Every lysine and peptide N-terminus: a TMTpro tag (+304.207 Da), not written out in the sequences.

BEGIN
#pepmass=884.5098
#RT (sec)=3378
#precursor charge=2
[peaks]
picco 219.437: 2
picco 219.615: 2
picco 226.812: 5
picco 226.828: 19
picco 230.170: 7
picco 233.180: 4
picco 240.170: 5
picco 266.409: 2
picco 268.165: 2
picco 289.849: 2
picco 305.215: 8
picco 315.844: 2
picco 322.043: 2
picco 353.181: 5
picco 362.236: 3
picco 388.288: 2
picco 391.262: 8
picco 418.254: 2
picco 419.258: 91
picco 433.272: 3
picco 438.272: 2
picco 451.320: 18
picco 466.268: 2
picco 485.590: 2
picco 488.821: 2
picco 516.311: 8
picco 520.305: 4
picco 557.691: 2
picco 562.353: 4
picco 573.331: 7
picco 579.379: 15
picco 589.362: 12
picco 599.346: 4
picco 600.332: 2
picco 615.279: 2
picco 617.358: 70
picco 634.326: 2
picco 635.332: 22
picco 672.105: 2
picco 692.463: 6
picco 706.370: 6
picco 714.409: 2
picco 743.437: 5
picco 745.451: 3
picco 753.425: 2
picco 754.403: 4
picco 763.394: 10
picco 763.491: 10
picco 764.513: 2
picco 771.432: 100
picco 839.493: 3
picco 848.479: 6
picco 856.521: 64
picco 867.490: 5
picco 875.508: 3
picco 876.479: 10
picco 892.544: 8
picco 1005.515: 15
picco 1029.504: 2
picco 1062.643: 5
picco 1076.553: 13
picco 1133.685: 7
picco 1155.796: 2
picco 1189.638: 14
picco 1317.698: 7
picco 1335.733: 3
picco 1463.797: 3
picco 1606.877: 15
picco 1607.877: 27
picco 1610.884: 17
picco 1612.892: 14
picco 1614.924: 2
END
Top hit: GASDAGIEAIQK
ID confidence: confident
Could also be: none found
Monoisotopic mass: 1767.0024 Da
Bond coverage: 11 of 11
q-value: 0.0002
Precursor neutral mass: 1767.005 Da
Order not fixed by the main ion series: none
Peak assignments:
m/z 451.32: y1
m/z 579.38: y2
m/z 692.46: y3
m/z 892.54: y5
m/z 1062.64: y7
m/z 1133.69: y8
m/z 1335.73: y10
m/z 362.24: b1
m/z 433.27: b2
m/z 520.31: b3
m/z 635.33: b4
m/z 706.37: b5
m/z 763.39: b6
m/z 876.48: b7
m/z 1005.52: b8
m/z 1076.55: b9
m/z 1189.64: b10
m/z 1317.70: b11
m/z 562.35: y2-NH3
m/z 848.48: a7
m/z 875.51: prec-H2O^2+
m/z 305.22: tag ion

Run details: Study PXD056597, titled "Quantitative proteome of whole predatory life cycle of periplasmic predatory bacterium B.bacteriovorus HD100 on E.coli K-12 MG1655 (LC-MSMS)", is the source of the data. Sample origin: Bdellovibrio bacteriovorus HD100. Proteolysis was carried out with trypsin. MS instrument: Orbitrap Fusion Lumos.